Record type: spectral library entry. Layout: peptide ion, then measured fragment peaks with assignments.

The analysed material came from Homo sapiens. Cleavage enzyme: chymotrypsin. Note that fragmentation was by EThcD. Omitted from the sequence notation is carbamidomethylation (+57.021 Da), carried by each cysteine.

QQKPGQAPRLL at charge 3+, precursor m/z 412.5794
148.505 54
148.510 60
178.315 240
178.322 246
187.107 82
233.095 77
274.151 49 c2
403.187 105
460.243 411
478.744 70
504.789 146 c9²⁺
531.280 131
553.359 83 z5
556.320 158 c5
561.329 118 c10²⁺
575.269 177
672.359 83
676.317 105
681.416 103 z6
684.378 92 c6
691.360 48
692.334 68
697.433 41 y6
746.348 64
750.366 50
764.365 54
781.353 51
806.389 81
807.357 840
823.377 165
823.447 45
824.383 1000
828.421 79
851.505 47 y8
852.467 49 c8
914.484 43
963.581 52 z9
964.585 55 z9 13C
1009.571 41
1010.586 46
Confidence in the match: 99%

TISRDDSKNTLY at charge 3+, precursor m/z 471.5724
136.076 168 Imm-Y
148.505 136
148.510 155
152.082 104
165.055 240
178.315 659
178.322 611
182.081 694 y1
277.140 415
295.165 161 y2
380.687 131
453.145 197
453.215 282
463.214 102
475.300 260 c4
590.326 560 c5
592.270 242
622.333 187 z5
624.337 156
624.834 172 c11²⁺
646.280 232
663.306 241
677.349 152
709.366 100 z6
759.365 1000
776.391 302
780.401 150
792.387 231 c7
804.423 105
824.392 219 z7
924.423 540
925.501 131
939.420 189 z8
940.438 136
941.449 350
942.450 395
943.466 317
1180.928 101
1232.641 127
1289.446 104
Confidence in the match: 99%

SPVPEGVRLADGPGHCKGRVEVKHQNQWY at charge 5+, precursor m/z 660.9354
178.318 818
398.240 347 c4
518.811 328
527.282 319 c5
683.372 258 c7
696.369 644 c20³⁺
722.017 214 z18³⁺
739.383 441 c21³⁺
743.890 335
760.359 246 z19³⁺
764.383 221 z12²⁺
772.399 212 y12²⁺
784.904 284
785.155 542
785.406 443
839.472 212 c8
859.360 462 z6
860.790 181 c24³⁺
863.443 328
874.101 220
887.954 288 c17²⁺
903.477 223 c25³⁺
907.456 210 y14-H2O²⁺
916.464 248
926.131 405
941.490 354 c26³⁺
977.978 185
979.013 377
987.454 216 z7
993.011 1000
1023.594 542 c10
1044.551 321
1046.872 188
1081.539 229
1138.620 530 c11
1140.537 295
1215.565 539 z9
1349.713 220 c14
1388.692 193
1453.211 222
Confidence in the match: 98%